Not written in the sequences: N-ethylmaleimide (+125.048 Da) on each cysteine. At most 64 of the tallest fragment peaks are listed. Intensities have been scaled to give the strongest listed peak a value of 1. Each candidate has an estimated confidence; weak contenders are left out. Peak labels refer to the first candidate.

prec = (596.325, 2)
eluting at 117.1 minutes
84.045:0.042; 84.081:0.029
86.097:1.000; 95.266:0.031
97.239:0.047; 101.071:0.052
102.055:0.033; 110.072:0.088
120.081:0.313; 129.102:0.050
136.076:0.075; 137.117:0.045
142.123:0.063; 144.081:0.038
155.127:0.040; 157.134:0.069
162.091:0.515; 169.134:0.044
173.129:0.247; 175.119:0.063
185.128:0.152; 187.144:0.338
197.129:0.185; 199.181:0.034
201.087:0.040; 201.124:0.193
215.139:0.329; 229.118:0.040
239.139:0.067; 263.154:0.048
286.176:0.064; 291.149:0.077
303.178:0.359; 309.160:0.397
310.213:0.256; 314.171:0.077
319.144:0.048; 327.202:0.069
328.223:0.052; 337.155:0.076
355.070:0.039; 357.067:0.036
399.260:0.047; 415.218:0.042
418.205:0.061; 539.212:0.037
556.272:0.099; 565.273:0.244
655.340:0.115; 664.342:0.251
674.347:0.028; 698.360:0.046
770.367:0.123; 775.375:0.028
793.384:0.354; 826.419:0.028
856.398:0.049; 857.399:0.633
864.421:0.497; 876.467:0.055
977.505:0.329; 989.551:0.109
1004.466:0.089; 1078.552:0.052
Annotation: imm(L/I) at 86.097; y7 at 864.421; y2 at 303.178; y6 at 793.384; a2 at 187.144; y8 at 977.505; b2 at 215.139; imm(F) at 120.081; b3-H2O at 310.213; y5 at 664.342; y4 at 565.273; internal EV-CO at 201.124; b2-H2O at 197.129; internal LA at 185.128; internal LAE at 314.171; internal LA-CO at 157.134; internal TLA at 286.176; y1 at 175.119; y3 at 418.205; y9 at 1078.552; imm(Q) at 101.071; b3 at 328.223; b4 at 399.260; imm(E-H2O) at 84.045; internal TLAE at 415.218; internal AE at 201.087; internal EV at 229.118; imm(E) at 102.055; y6-H2O at 775.375
Candidate peptides:
1. LTLAEVFDQR [confident]
Modified residues: none
Cleavages seen: 9 of 9
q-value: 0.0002
Source protein: Serine/threonine-protein phosphatase 2B catalytic subunit 2 (Pp2B-14D, Q27889)
Organism: Drosophila melanogaster

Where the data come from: Organism: Drosophila melanogaster. Sample conditions: strain: S2R+; material: cells; silac mix: Hakai knockdown (heavy) vs lacZ control knockdown (light), forward. Protein cleavage by trypsin. Precursors were fragmented using HCD; instrument: Q Exactive Plus.